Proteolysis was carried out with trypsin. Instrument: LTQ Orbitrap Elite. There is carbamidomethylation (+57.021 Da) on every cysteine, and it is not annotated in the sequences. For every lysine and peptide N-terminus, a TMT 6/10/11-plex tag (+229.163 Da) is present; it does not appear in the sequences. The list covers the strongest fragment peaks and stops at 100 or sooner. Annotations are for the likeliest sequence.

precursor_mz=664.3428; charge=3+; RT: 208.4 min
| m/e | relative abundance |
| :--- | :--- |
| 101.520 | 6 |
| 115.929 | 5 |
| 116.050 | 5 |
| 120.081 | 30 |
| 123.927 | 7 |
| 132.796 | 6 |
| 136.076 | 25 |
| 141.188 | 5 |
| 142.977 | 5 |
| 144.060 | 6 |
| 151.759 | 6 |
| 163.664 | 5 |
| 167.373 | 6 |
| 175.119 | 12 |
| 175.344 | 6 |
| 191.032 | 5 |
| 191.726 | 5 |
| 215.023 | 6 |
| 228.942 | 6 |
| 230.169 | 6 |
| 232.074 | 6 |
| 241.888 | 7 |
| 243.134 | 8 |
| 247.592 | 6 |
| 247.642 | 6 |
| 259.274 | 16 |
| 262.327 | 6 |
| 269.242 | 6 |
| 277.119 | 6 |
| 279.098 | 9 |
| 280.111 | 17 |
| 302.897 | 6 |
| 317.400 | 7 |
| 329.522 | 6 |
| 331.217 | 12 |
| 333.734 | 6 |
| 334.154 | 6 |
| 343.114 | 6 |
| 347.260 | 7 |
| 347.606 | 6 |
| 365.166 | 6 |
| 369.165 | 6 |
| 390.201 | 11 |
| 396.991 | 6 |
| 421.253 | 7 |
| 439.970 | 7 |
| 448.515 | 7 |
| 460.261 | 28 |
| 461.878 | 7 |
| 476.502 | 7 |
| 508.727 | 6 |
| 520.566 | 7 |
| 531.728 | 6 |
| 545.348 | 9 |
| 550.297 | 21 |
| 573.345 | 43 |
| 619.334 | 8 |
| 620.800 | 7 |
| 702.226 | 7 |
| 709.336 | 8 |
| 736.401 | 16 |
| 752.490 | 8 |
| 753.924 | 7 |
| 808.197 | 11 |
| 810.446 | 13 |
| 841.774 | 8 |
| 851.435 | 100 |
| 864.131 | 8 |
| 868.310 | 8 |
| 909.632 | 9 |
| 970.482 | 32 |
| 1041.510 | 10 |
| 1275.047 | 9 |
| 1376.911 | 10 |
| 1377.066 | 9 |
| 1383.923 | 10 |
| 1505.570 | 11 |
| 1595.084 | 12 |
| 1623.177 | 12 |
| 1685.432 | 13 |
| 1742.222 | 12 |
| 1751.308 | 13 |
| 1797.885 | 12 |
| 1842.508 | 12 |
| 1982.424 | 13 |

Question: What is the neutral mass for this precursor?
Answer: First m/z − 1.00728, then × 3: 1990.007 Da.

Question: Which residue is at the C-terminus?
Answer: Arginine (R)

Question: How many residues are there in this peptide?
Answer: 14 residues long.

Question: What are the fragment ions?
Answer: y1 +R = 175.119; y3 +FV = 421.253; y4 +E = 550.297; y6 +FL = 810.446; y7 +C = 970.482; y8 +A = 1041.510; b1 +T = 331.217; b2 +E = 460.261; b3 +L = 573.345; b4 +Y = 736.401; b5 +D = 851.435; a3 = 545.348; int(FLE) = 390.201; immonium F = 120.081; immonium Y = 136.076; tag ion = 230.169

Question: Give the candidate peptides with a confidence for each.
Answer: TELYDVACFLEFVR [very high]

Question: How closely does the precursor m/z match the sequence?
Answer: m/z calculated: 664.3430. Resulting error: -0.4 ppm.

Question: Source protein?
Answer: Collagen, type VI, alpha (MGAL_10B062015, A0A8B6DPQ7), residues 239 to 252 (not unique: other genes encoding it, 1).